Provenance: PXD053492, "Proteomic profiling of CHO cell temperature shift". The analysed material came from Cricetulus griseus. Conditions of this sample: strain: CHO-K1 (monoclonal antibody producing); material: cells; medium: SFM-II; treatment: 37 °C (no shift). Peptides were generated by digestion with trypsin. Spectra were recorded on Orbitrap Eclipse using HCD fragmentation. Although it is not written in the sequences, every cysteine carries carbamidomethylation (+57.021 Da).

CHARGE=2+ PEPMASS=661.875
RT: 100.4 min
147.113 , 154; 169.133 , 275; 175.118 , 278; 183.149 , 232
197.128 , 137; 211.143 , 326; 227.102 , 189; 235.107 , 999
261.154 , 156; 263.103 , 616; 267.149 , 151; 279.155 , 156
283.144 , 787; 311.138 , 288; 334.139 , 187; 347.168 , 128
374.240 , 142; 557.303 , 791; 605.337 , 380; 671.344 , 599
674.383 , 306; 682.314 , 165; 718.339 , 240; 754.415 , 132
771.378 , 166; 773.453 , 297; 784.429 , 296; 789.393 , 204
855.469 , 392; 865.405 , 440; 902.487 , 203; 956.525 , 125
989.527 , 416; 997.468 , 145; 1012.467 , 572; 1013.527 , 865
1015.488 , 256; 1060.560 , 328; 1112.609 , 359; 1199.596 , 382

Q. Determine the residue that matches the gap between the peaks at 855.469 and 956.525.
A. Peak-to-peak difference 101.056; matches threonine (T), residue mass 101.048.

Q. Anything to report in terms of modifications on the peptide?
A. No, none.

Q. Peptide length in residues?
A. 12 residues long.

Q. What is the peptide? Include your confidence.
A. LPVGTTATLFFR
How sure: 0.99
Not ruled out: none

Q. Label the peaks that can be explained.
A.
ion	m/z
y9	1013.527
y7	855.469
y11^2+	605.337
y10	1112.609
b2	211.143
y1	175.118
a2	183.149
y6	754.415
y8	956.525
Further peaks fit a co-eluting peptide: EDFQRIPELAINPLGDR, charge 3, m/z 661.68; its peaks: y3 347.168, y5 557.303, y6 671.344, y7 784.429, b8 1015.488, b10 1199.596